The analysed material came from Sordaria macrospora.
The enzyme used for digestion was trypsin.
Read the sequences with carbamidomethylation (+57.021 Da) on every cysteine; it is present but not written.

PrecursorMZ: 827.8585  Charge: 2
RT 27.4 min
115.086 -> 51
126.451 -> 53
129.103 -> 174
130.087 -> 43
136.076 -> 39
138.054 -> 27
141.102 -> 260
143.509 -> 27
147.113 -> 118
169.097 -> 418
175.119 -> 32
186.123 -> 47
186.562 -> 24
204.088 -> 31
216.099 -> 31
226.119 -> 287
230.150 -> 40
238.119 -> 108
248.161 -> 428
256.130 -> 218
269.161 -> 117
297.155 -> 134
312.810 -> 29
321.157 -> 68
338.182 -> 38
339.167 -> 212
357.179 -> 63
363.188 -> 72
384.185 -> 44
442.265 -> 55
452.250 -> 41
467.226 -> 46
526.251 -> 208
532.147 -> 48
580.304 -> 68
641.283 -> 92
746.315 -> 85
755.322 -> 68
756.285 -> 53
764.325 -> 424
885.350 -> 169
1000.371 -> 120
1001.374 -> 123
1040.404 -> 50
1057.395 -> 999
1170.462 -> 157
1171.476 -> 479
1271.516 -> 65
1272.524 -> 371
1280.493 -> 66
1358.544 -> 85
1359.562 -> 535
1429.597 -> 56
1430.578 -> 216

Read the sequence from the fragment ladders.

Charge 2+ and m/z 827.8585 put the neutral mass of the precursor at 1653.702 Da.

Reading the y ions from the C-terminus, with water plus a proton (19.018) as the start:
y1 147.113: +128.095 = K
y2 248.161: +101.048 = T
y3 363.188: +115.027 = D
y4 526.251: +163.063 = Y
y5 641.283: +115.032 = D
y7 885.350: +244.067 = tentatively D + E, order unknown
y8 1000.371: +115.021 = D
y9 1057.395: +57.024 = G
y10 1170.462: +113.067 = L/I
y11 1271.516: +101.054 = T
y12 1358.544: +87.028 = S
y13 1429.597: +71.053 = A
From the last y ion up to MH+: 225.11 = tentatively P + Q, order unknown

Stepping through the b ions from the N-terminus, beginning from a proton (1.007):
b ion 226.119: +225.112 = tentatively P + Q, order unknown
b ion 297.155: +71.036 = A
b ion 384.185: +87.030 = S

Sequence with mass gaps: <225.112>ASTLGD<244.067>DYDTK. Read L as L or I.

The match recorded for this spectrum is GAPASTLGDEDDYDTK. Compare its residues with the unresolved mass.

225.112: GAP, 225.111 by calculation
244.067: ED, 244.070 by calculation
The peptide's calculated mass is 1653.701 Da.

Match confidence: 0.99
Peak assignments: y9 = 1057.395, y2 = 248.161, int AP = 169.097, b3 = 226.119, int AP-CO = 141.102, int PAS = 256.130, y4 = 526.251, y1-H2O = 129.103, y7 = 885.350, y10 = 1170.462, b4 = 297.155, y8 isotope = 1001.374, y8 = 1000.371, y1 = 147.113, a4 = 269.161, int PAS-H2O = 238.119, y5 = 641.283, y12 = 1358.544, y3 = 363.188, b7-H2O = 580.304, y14-NH3++ = 755.322, y11 = 1271.516, int PAST = 357.179, y13 = 1429.597, b6-H2O = 467.226, b5 = 384.185, y1-NH3 = 130.087, y2-H2O = 230.150, immonium Y = 136.076